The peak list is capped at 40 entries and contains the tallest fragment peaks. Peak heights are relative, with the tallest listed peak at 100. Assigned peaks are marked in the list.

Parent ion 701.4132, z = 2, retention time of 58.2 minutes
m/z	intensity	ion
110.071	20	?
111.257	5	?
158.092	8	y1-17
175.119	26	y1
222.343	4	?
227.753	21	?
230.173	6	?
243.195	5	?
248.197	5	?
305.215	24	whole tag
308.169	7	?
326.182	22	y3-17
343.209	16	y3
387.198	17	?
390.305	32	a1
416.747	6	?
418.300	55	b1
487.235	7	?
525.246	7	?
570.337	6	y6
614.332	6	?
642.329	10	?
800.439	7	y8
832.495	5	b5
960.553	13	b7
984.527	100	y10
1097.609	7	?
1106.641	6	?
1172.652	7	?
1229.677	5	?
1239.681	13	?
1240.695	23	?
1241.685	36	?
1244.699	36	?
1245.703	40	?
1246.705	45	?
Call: [TMTpro]-LPSVMAGVPAR (secure)
PTMs: a TMTpro tag on the N-terminus; Theoretical neutral mass: 1400.8134 Da; Precursor mass error: -1.1 ppm; Backbone bonds with an ion: 6 of 10; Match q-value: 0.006; Species: Homo sapiens; Stretches of unproven order: P2-S3, V4-M5, A6-G7, P9-A10

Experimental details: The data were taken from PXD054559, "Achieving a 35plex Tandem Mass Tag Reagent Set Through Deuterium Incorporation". In terms of species, the sample is from Homo sapiens. Experimental condition: material: cells. Cleavage enzyme: trypsin. Ion dissociation was performed by HCD.